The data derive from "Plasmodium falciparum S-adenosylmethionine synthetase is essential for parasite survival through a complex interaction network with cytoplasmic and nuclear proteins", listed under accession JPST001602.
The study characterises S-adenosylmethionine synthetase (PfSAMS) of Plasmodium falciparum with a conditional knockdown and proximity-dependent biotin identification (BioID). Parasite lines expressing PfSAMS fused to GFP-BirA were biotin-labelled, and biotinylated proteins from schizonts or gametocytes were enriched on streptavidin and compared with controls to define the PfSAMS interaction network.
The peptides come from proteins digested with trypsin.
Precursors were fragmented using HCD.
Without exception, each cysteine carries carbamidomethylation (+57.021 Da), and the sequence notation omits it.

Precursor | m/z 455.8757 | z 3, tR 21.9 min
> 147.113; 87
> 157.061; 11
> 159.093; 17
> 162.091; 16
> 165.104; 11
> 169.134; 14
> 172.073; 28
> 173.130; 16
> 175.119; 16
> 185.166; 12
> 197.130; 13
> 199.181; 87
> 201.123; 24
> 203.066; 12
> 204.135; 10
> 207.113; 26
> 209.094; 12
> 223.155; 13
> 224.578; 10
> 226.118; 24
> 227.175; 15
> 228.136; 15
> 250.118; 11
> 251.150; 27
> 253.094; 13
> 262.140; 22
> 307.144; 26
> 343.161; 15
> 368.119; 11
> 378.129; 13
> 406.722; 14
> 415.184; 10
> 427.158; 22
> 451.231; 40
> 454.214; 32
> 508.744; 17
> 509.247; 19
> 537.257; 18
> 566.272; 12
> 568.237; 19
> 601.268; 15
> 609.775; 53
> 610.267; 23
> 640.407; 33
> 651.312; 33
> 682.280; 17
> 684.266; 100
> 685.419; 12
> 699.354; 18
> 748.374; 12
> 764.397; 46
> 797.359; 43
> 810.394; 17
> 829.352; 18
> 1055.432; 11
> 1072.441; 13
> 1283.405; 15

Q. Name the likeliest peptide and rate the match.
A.
* FSDDHLNFQDK	99%

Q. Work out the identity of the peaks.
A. {"y1+": 147.113, "y10++": 609.775, "y6+": 764.397, "y7++": 451.231, "y5+": 651.312, "a2+": 207.113, "y2+": 262.140, "y8++ M+1": 509.247, "b7+": 829.352, "y8++": 508.744, "y10-NH3++": 601.268, "internal DDH": 368.119, "b7++": 415.184}

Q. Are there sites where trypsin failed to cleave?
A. No, none.